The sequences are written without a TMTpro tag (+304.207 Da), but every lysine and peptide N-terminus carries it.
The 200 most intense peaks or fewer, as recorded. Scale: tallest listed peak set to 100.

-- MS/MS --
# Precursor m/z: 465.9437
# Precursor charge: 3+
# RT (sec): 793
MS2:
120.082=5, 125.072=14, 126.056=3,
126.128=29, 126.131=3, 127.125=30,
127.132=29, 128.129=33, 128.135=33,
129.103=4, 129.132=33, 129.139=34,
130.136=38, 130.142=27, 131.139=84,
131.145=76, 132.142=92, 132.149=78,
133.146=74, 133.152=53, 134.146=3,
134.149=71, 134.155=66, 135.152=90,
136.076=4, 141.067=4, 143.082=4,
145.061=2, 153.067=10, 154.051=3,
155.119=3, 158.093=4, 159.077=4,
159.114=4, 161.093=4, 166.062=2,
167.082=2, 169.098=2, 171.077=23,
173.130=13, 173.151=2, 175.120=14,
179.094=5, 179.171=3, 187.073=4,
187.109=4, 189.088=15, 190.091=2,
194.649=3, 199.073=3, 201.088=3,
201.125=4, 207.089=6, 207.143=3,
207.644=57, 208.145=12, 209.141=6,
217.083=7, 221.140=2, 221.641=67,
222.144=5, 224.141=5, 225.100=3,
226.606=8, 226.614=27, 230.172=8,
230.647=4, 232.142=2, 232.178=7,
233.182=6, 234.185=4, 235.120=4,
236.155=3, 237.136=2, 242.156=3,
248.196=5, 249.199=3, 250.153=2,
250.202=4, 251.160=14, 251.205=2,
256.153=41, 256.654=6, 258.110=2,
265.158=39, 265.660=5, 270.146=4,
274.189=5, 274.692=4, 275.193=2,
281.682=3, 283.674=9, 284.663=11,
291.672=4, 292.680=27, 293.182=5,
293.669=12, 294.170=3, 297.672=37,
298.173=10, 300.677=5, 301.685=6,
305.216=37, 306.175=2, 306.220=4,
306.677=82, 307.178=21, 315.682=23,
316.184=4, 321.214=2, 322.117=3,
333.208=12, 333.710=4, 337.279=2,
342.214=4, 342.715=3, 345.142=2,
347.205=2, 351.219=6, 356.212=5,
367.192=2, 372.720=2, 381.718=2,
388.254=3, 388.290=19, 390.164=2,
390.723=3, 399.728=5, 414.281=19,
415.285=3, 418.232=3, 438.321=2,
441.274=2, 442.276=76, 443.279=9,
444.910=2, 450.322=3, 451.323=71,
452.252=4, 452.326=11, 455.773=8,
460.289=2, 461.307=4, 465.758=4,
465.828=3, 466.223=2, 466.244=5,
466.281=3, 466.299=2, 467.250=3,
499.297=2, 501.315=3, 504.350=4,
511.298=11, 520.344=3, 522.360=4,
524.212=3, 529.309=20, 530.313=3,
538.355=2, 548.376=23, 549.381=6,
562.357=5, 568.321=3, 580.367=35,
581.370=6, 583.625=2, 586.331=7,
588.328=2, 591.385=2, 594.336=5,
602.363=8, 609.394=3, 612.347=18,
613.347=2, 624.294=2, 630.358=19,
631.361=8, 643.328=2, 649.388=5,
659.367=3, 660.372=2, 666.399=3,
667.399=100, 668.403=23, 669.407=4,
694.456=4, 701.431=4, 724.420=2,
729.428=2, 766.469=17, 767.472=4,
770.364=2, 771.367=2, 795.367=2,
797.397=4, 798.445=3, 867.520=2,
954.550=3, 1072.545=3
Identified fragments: y1 +K 451.323, y2 +E 580.367, y3 +S 667.399, y4 +V 766.469, y5 +T 867.520, y6 +S 954.550, b1 +H 442.276, b1^2 221.641, b2 +S 529.309, b2^2 265.158, b3 +T 630.358, b3^2 315.682, b4 +V 729.428, y2-H2O 562.357, y2-H2O^2 281.682, y3-H2O 649.388, b2-H2O 511.298, b2-H2O^2 256.153, b3-H2O 612.347, b3-H2O^2 306.677, b4-H2O^2 356.212, b5-H2O 798.445, b5-H2O^2 399.728, a1 414.281, a2 501.315, a3 602.363, a4 701.431, int VS-CO 159.114, int ST-CO 161.093, int VS-H2O 169.098, int ST-H2O 171.077, int TV-CO 173.130, int VS 187.109, int ST 189.088, int SE-H2O 199.073, int TV 201.125, int SE 217.083, intact tag 305.216, reporter ion 126.128, reporter ion 126.131, reporter ion 127.125, reporter ion 127.132, reporter ion 128.129, reporter ion 128.135, reporter ion 129.132, reporter ion 129.139, reporter ion 130.136, reporter ion 130.142, reporter ion 131.139, reporter ion 131.145, reporter ion 132.142, reporter ion 132.149, reporter ion 133.146, reporter ion 133.152, reporter ion 134.146, reporter ion 134.149, reporter ion 134.155, reporter ion 135.152, int ST 13C 190.091, b1^2 13C 222.144, b2-H2O^2 13C 256.654, b2^2 13C 265.660, intact tag 13C 306.220, b3-H2O^2 13C 307.178, b3^2 13C 316.184, a1 13C 415.285, b1 13C 443.279, y1 13C 452.326, b2 13C 530.313, y2 13C 581.370, b3-H2O 13C 613.347, b3 13C 631.361, y3 13C 668.403, y3 13C2 669.407, y4 13C 767.472
Interpretation: HSTVSEK (0.99)
Formula: C48[13C]14H104N12[15N]4O19
Matched intensity: 74%
Bonds covered: 6 of 6
From protein: Supervillin (Svil, Q8K4L3)
Location: 1776-1782
Neutral mass: 1394.809 Da

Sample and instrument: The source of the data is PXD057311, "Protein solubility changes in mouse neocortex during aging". Source organism: Mus musculus. Sample details: run type: fraction series; material: neocortex; fraction: basic pH fraction 64. Proteins were cut into peptides with trypsin. Acquired on Orbitrap Exploris 480 with HCD.